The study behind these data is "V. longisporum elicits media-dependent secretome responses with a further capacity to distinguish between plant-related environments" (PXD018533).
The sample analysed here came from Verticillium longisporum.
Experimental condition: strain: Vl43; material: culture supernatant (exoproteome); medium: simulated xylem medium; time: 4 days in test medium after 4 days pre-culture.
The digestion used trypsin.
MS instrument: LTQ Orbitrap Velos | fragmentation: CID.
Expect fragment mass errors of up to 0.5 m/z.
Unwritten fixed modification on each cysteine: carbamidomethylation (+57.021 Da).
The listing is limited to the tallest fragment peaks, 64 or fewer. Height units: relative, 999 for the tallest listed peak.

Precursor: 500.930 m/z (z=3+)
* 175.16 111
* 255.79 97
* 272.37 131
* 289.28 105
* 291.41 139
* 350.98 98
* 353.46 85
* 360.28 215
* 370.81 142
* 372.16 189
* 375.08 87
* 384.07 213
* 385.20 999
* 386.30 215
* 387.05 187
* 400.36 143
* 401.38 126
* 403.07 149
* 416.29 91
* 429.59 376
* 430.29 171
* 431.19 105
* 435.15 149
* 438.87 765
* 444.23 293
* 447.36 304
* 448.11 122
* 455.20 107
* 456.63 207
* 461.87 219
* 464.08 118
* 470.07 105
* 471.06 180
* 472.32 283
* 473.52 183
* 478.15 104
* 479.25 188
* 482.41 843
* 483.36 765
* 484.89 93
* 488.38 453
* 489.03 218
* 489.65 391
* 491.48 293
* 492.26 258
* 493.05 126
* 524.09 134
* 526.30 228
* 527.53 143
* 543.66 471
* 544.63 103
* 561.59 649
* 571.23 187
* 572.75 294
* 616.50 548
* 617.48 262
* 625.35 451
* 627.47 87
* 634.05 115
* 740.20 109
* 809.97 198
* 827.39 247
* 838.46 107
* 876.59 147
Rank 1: AAIQAAVDSINSGQR
Confidence in the match: confident
Elemental formula: C61H105N21O23 | Monoisotopic mass: 1499.7692 Da | Intensity explained: 24% | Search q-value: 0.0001 | From protein: Right handed beta helix domain-containing protein (HYQ45_008337, A0A8I2ZLP5) | Observed mass: 1499.768 Da | Stretches of unproven order: A1-A5, G13-Q14
Ion assignments: y1+ 175.16, y3+ 360.28, b8++ 370.81, y8++ 438.87, y4+ 447.36, b5+ 455.20, b10++ 471.06, y9++ 488.38, y10++ 524.09, b6+ 526.30, b12++ 571.23, b7+ 625.35, b9+ 827.39, y8+ 876.59